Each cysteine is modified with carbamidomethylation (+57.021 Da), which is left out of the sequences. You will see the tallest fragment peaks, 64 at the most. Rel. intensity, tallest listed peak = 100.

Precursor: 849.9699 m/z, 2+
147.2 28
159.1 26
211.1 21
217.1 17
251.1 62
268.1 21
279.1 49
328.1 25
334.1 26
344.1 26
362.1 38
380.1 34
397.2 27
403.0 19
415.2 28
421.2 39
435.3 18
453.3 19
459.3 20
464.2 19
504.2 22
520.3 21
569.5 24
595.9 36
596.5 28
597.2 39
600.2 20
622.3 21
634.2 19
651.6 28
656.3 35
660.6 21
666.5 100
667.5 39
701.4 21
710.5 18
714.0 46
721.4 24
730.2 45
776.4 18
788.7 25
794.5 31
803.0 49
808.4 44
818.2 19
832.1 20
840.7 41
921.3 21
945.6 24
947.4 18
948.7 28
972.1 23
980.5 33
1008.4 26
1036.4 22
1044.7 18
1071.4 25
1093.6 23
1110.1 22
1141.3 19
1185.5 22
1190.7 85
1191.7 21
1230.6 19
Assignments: y1 (147.2) | a2 (251.1) | b2 (279.1) | b3-H2O (362.1) | b3 (380.1) | y5 (569.5) | y11 2+ (595.9) | y12 2+ (660.6) | y6 (666.5) | y6 isotope (667.5) | b6-H2O (701.4) | y7 (794.5) | prec-H2O 2+ (840.7) | y9 (980.5) | y10 (1093.6) | y11 (1190.7) | y11 isotope (1191.7)
Rank 1: DYTEPLGEKPPLLVK
Probability: 99%
Modified residues: none; Molecular formula: C79H127N17O24; Matched intensity: 37%; Backbone bonds with an ion: 9 of 14; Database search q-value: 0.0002; Protein: Peptidase S9, prolyl oligopeptidase active site region (Tery_1371, Q115Z2); Location: 396-410; Taxon: Trichodesmium erythraeum; Residues whose order the peaks leave open: D1-Y2, G7-E8, P11-V14

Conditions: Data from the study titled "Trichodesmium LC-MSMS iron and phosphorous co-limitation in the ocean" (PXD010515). Species of origin: Trichodesmium erythraeum IMS101. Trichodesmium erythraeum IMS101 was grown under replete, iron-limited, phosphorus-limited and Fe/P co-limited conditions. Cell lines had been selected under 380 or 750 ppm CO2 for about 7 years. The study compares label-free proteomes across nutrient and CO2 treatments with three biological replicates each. Conditions of this sample: strain: IMS101. The proteins had been digested by trypsin. The instrument was Orbitrap Fusion. MS2 resolution: low (0.5 m/z tolerance).